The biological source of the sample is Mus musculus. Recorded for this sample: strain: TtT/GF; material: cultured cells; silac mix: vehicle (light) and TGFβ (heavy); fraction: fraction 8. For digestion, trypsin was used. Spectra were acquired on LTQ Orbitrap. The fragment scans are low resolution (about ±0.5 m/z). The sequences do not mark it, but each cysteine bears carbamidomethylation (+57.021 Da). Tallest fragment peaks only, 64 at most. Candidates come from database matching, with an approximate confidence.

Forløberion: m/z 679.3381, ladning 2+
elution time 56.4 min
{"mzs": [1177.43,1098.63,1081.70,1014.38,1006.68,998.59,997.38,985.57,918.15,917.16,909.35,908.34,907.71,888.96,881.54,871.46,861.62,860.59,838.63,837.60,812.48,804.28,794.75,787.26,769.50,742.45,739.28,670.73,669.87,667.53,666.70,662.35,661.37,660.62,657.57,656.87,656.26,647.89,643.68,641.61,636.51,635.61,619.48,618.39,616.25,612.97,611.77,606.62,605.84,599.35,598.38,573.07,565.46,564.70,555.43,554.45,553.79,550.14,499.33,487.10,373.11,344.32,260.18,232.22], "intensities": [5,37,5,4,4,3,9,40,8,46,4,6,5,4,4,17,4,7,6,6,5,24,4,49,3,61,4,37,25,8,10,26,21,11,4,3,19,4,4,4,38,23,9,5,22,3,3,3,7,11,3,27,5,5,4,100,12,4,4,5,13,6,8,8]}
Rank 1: CVLNEGMPIYR(+6) (prob. 99%)
Modified residues: a heavy SILAC label on R11 | Molecular formula: C52[13C]6H94N16O17S2 | Calculated mass: 1356.6626 Da | Share of listed intensity explained: 47% | From protein: DnaJ homolog subfamily A member 1 (Dnaja1, P63037) | Measured neutral mass: 1356.662 Da | Residues whose order the peaks leave open: C1-V2, G6-M7, P8-I9, Y10-R11
Peak labels: y2 (344.32); y4 (554.45); y6 (742.45); y7 (871.46); y8 (985.57); y9 (1098.63); b2 (260.18); b3 (373.11); b5 (616.25); b7 (804.28); b9 (1014.38); b5-H2O (598.38); b6-NH3 (656.26); a2 (232.22); y10^2+ or b5-NH3 (599.35); p-H2O^2+ (670.73); y4 M+1 (555.43)